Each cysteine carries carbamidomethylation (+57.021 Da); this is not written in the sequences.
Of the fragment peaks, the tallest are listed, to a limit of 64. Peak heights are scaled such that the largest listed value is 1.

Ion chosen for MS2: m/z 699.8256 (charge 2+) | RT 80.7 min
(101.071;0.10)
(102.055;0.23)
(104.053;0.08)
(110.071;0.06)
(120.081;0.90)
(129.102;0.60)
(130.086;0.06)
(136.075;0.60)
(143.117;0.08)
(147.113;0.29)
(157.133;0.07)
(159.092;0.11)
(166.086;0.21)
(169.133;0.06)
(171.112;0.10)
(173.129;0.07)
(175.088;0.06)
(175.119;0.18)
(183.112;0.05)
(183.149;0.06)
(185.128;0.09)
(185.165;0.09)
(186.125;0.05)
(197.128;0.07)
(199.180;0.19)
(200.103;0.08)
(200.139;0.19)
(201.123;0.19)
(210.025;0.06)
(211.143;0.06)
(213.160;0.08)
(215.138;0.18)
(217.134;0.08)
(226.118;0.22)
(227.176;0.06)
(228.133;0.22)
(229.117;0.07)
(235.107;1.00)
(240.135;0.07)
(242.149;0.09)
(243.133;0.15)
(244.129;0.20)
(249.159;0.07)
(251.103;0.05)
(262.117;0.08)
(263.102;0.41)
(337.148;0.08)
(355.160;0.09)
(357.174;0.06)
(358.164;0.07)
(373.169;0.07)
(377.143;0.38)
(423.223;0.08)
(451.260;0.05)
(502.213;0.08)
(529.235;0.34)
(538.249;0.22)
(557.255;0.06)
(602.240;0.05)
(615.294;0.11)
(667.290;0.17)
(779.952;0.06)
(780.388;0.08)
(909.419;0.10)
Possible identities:
#1 DFNLEIEDKEF [0.99]
Calculated monoisotopic mass: 1397.6351 Da
Error: +1.1 ppm
Cleavages seen: 7 of 10
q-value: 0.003
Peptide ends: one end was not made by the enzyme
Identified fragments:
m/z 235.11: a2
m/z 120.08: imm F
m/z 263.10: b2
m/z 377.14: b3
m/z 102.06: imm E
m/z 538.25: y4
m/z 166.09: y1
m/z 667.29: y5
m/z 909.42: y7
m/z 355.16: internal-EDK-H2O
m/z 423.22: y3
m/z 502.21: internal-EDKE
m/z 373.17: internal-EDK
m/z 357.17: internal-NLE
m/z 602.24: b5-NH3

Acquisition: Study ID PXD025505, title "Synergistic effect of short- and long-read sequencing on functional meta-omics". Sample details: organism: human gut metagenome; material: feces; clinical group: healthy; extract: protein fraction from sequential DNA/RNA/protein extraction, in-gel tryptic digest. Proteolysis: trypsin. MS/MS acquired on Q Exactive HF.